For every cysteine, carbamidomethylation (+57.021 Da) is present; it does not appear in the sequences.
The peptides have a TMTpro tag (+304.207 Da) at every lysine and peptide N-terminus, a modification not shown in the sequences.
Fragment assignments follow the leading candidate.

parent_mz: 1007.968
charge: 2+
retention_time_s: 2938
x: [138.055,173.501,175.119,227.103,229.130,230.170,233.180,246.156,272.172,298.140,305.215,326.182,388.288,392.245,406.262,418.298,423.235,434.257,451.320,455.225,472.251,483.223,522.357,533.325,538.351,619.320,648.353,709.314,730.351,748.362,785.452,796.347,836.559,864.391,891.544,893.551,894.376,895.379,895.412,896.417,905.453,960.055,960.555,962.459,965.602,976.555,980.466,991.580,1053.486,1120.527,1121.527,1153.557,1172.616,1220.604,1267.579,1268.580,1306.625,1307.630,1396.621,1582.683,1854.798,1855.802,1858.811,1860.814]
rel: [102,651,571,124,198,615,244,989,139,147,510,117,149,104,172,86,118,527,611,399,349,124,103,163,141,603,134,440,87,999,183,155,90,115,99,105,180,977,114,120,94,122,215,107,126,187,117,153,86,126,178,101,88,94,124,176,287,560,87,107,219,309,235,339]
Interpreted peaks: 748.362 y6, 246.156 y2, 619.320 y5, 175.119 y1, 434.257 b1, 305.215 tag ion, 709.314 b3, 455.225 y4-17, 472.251 y4, 1306.625 y12, 229.130 y2-17, 1268.580 b9 13C, 406.262 a1, 796.347 b4, 298.140 internal PEA, 1120.527 y10, 1267.579 b9, 896.417 b5 13C, 895.412 b5, 962.459 y8, 1396.621 b10, 730.351 y6-18, 1053.486 b7
Possible peptides: {"ECDSVSAVDEFPEAR": 0.99}
Mods: only the fixed ones; Molecular formula: C78[13C]7H132N20[15N]2O32S; Share of listed intensity explained: 46%; Bonds covered: 10 of 14; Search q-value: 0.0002; Source protein: ubiquitinyl hydrolase 1 (Otud4, A0ABK0LA32); Residues the ladder does not order: C2-D3, S6-A7, V8-D9, P12-E13

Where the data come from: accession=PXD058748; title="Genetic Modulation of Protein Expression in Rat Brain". The sample originates from Rattus norvegicus. Sample conditions: material: whole brain. The protease here was trypsin. The mass spectrometer used was Orbitrap Fusion, with HCD as the fragmentation method.